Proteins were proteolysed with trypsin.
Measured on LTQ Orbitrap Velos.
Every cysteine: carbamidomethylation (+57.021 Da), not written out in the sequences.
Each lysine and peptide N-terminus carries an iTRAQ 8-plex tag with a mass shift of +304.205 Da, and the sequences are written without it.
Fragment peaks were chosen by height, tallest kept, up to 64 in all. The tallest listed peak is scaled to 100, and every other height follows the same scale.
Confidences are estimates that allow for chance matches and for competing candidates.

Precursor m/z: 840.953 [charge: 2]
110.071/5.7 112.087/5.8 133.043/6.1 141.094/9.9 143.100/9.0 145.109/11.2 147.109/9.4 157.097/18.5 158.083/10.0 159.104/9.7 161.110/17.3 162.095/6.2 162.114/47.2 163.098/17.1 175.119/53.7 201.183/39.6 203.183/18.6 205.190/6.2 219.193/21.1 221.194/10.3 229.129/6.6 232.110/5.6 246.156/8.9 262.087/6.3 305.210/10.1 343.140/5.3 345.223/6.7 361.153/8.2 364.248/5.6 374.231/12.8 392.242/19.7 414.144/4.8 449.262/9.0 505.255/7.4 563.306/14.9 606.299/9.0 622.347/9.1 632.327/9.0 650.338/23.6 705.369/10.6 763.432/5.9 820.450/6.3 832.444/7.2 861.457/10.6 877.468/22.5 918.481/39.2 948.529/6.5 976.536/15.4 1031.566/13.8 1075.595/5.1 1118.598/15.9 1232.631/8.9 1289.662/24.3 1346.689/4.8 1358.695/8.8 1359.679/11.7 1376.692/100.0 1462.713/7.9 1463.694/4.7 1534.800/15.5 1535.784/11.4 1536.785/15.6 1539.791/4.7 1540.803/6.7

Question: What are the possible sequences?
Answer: SGNSIGGVVTCVAR
Posterior probability: 99%
Alternative assignments: nothing close

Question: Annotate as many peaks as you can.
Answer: immonium R-NH3 112.09, immonium C(cam) 133.04, int GV 157.10, y1 175.12, y2-NH3 229.13, y2 246.16, int TC 262.09, intact tag 305.21, int VTC-H2O 343.14, y3 345.22, int VTC 361.15, a1 364.25, b1 392.24, b2 449.26, y4 505.26, b3 563.31, y5 606.30, a4 622.35, b4-H2O 632.33, b4 650.34, y6 705.37, b5 763.43, b6 820.45, p-NH3^2 832.44, y8 861.46, b7 877.47, y9 918.48, b8 976.54, y10 1031.57, b9 1075.60, y11 1118.60, y12 1232.63, y13 1289.66

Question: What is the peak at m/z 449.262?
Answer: You are looking at b2 at m/z 449.262, which corresponds to the first 2 residues (SG), charge 1+.

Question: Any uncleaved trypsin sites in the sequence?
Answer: None present.

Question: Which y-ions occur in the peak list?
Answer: y1, y2, y3, y4, y5, y6, y8, y9, y10, y11, y12 and y13.

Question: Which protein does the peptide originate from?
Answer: Chorismate synthase (PTTT1_LOCUS28382, A0A8J9X4I6), residues 230 to 243.